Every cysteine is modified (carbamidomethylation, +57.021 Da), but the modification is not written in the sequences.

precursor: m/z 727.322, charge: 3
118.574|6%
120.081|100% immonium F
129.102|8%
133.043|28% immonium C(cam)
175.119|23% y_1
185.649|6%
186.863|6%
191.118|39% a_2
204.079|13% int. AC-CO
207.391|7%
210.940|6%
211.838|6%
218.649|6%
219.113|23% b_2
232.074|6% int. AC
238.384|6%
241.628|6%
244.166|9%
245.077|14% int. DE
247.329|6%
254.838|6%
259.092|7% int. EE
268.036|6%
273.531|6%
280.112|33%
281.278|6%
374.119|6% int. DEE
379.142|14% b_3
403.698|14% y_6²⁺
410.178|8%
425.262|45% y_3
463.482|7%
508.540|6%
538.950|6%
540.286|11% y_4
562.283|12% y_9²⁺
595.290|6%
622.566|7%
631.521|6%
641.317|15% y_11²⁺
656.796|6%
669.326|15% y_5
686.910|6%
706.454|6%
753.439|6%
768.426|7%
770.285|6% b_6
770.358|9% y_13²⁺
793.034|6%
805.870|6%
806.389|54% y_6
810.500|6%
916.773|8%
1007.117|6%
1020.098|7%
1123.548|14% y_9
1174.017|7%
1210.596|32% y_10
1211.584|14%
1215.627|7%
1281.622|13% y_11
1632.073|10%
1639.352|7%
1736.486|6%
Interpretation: FACFDEEASGFIHEDHLR
Estimated probability: 0.99
Formula: C96H134N26O31S; Calculated monoisotopic mass: 2178.9429 Da; Explained intensity: 63%; Bonds covered: 12 of 17; Source protein: Myosin regulatory light polypeptide 9 (MYL9, P24844); Protein positions: 107-124; Order not shown by the fragments: F1-A2, F4-D5, G10-I12, H16-L17

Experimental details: Biological source: Homo sapiens. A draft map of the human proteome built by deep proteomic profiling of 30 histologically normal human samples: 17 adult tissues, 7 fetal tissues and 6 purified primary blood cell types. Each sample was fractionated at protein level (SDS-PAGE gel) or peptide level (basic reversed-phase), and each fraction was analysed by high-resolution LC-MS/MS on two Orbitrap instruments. Experimental condition: clinical group: histologically normal; time: adult; material: urinary bladder; extract: basic reversed-phase peptide fractionation; method: basic reversed-phase fractionation, LTQ Orbitrap Elite; fraction: 06. These are HCD spectra.